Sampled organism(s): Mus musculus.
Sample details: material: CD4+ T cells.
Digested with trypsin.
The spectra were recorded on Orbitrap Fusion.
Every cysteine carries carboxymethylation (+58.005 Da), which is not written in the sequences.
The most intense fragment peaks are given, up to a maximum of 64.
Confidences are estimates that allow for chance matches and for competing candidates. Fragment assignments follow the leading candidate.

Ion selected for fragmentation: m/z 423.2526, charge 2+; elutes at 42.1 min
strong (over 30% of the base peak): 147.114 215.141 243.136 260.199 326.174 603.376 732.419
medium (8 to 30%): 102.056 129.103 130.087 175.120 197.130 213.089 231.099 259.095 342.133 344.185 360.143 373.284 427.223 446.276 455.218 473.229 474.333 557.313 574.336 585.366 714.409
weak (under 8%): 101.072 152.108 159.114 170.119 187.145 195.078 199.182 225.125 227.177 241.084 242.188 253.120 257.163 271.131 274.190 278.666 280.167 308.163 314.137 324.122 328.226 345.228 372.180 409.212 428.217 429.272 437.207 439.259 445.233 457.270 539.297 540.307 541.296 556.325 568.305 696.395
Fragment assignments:
215.141 a2
732.419 y6
603.376 y5
260.199 y2
147.114 y1
243.136 b2
342.133 internal EET-H2O
474.333 y4
455.218 b4-H2O
344.185 a3
360.143 internal EET
129.103 y1-H2O
585.366 y5-H2O
714.409 y6-H2O
373.284 y3
213.089 internal ET-H2O
473.229 b4
130.087 y1-NH3
102.056 Imm-E
231.099 internal ET
259.095 internal EE
242.188 y2-H2O
445.233 a4
199.182 internal LL-CO
457.270 internal ETLL
241.084 internal EE-H2O
372.180 b3
568.305 b5-H2O
225.125 b2-H2O
227.177 internal LL
328.226 internal TLL
Peptide: LEETLLK - 0.99
Monoisotopic mass: 844.4906 Da; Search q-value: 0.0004